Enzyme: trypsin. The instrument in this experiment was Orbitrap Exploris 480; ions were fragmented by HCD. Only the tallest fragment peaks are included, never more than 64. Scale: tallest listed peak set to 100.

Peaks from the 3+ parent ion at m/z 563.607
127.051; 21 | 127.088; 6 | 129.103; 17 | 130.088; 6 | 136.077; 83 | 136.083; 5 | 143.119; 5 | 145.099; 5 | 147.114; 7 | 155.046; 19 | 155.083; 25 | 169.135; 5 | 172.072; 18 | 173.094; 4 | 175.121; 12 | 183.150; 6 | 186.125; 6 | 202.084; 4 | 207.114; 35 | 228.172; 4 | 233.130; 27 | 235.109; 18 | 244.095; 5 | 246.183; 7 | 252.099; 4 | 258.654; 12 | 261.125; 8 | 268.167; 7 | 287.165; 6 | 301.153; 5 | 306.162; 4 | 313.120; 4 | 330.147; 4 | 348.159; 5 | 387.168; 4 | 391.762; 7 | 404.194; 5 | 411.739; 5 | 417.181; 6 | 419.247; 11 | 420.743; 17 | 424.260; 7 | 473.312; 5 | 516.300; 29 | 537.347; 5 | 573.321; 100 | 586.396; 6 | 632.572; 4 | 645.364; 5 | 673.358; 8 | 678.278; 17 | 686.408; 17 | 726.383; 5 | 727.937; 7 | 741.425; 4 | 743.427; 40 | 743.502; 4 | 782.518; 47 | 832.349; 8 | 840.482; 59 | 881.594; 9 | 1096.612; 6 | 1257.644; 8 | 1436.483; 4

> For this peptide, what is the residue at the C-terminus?
The residue is arginine (R).

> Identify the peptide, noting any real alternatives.
GNPYSSNEPGIGPLMR
Confidence: very strong, 99%
Lower-ranked matches: n/a

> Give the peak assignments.
175.12 → y1+
306.16 → y2+
419.25 → y3+
516.30 → y4+
258.65 → y4++
573.32 → y5+
287.17 → y5++
686.41 → y6+
743.43 → y7+
840.48 → y8+
420.74 → y8++
1257.64 → y12+
172.07 → b2+
155.05 → b2-NH3+
252.10 → b3-NH3+
127.09 → PG-CO internal
155.08 → PG internal
202.08 → SN internal
233.13 → PY-CO internal
244.10 → NE internal
261.13 → PY internal
268.17 → PGI internal
330.15 → PYS-H2O internal
348.16 → PYS internal
678.28 → PYSSNE internal
136.08 → immonium Y

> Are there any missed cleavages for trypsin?
Count: 0.

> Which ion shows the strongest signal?
Assignment for m/z 573.321: y5+, i.e. the last 5 residues (GPLMR), charge 1+.